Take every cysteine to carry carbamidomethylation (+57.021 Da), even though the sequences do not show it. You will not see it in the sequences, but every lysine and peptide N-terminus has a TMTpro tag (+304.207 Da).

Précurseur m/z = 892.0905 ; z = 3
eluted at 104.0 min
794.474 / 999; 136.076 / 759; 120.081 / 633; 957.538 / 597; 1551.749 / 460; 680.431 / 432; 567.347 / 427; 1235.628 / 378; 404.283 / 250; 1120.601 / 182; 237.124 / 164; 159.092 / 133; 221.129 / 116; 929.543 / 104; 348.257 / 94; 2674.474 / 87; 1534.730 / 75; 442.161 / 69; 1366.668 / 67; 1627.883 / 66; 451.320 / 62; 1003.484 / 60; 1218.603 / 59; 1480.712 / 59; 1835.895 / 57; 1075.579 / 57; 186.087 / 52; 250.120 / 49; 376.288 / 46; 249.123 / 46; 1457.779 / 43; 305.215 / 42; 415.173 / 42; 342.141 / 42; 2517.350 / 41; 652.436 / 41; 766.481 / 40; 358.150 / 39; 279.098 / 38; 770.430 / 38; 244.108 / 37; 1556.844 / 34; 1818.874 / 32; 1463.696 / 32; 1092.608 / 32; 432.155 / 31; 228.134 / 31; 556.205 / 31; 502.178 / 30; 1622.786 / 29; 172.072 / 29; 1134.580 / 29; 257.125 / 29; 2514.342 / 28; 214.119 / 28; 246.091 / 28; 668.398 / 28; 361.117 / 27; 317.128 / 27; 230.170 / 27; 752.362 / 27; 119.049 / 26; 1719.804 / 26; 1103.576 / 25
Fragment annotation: y2 +FA = 237.124, b1 +V = 404.283, b2 +Y = 567.347, b3 +I = 680.431, b4 +N = 794.474, b5 +Y = 957.538, b6 +Y = 1120.601, b7 +D = 1235.628, b8 +M = 1366.668, b9 +N = 1480.712, b10 +A = 1551.749, b11 +A = 1622.786, b13 +NV = 1835.895, b6-NH3 = 1103.576, b7-NH3 = 1218.603, b9-NH3 = 1463.696, b10-NH3 = 1534.730, b12-NH3 = 1719.804, b13-NH3 = 1818.874, a1 = 376.288, a3 = 652.436, a4 = 766.481, a5 = 929.543, a6 = 1092.608, internal NG = 172.072, internal NA = 186.087, internal NV = 214.119, internal TF-CO = 221.129, internal IN = 228.134, internal GW = 244.108, internal MN = 246.091, internal TF = 249.123, internal NAA = 257.125, internal YD = 279.098, internal MNA = 317.128, internal GWN = 358.150, internal DMN = 361.117, internal GWNG = 415.173, internal DMNA = 432.155, internal YYD = 442.161, internal NYYD = 556.205, imm F = 120.081, imm Y = 136.076, imm W = 159.092, tag ion = 305.215
ID: VYINYYDMNAANVGWNGSTFA (0.99)
PTMs: only the fixed ones | Chemical formula: C116[13C]7H173N27[15N]2O36S | Calculated monoisotopic mass: 2673.2494 Da | Intensity explained: 89% | Order not shown by the fragments: N12-V13, G14-T19, F20-A21

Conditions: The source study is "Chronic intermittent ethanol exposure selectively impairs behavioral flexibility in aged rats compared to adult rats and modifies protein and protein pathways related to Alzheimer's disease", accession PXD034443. The sample was sourced from Rattus norvegicus. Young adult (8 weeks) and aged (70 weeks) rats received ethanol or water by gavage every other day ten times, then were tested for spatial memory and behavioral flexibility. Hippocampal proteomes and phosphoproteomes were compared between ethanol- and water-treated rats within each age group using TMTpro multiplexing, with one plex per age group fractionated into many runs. The proteins had been digested by trypsin. MS/MS acquired on Q Exactive HF.